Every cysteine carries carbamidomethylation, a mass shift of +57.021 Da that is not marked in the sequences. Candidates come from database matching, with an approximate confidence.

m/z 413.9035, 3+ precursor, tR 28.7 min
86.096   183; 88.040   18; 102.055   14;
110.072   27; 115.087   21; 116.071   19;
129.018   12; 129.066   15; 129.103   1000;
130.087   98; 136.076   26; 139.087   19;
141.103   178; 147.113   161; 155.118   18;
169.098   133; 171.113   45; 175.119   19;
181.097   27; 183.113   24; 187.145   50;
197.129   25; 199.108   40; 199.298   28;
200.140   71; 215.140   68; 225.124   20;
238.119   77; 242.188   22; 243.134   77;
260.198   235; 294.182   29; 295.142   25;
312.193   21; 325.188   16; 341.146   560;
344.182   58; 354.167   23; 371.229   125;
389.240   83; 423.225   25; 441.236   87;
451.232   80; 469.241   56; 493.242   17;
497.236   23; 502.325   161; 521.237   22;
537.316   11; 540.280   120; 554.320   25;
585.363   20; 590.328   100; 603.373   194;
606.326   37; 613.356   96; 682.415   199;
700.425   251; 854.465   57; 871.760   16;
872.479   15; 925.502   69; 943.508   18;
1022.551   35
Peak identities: Imm-L/I = 86.096 | Imm-D = 88.040 | Imm-E = 102.055 | y1-H2O = 129.103 | y1-NH3 = 130.087 | y1 = 147.113 | b2-NH3 = 183.113 | b2 = 200.140 | y2-H2O = 242.188 | y2 = 260.198 | internal-PTI-H2O = 294.182 | internal-PTI = 312.193 | internal-PAGD = 341.146 | internal-TIE = 344.182 | y3-H2O = 371.229 | y3 = 389.240 | internal-PTIE = 441.236 | y4 = 502.325 | b6 = 540.280 | internal-PTIEL = 554.320 | y5-H2O = 585.363 | y5 = 603.373 | y6-H2O = 682.415 | y6 = 700.425 | y8-H2O = 854.465 | y8 = 872.479 | y9-H2O = 925.502 | y9 = 943.508 | y10-H2O = 1022.551
Top hit: AKPAGDPTIELK (almost certain, 99%)
Modified residues: none; Precursor mass error: +1.3 ppm; Share of listed intensity explained: 73%; From protein: Hsp70 family protein (FUT82_10925, A0A0B7GT10); Protein positions: 66-77; Stretches of unproven order: A1-K2, G5-D6

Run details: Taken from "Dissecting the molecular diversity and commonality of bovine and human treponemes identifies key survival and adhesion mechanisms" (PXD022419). Recorded for this sample: organism: Treponema phagedenis; material: cell pellet. The protease here was trypsin. The mass spectrometer was Q Exactive.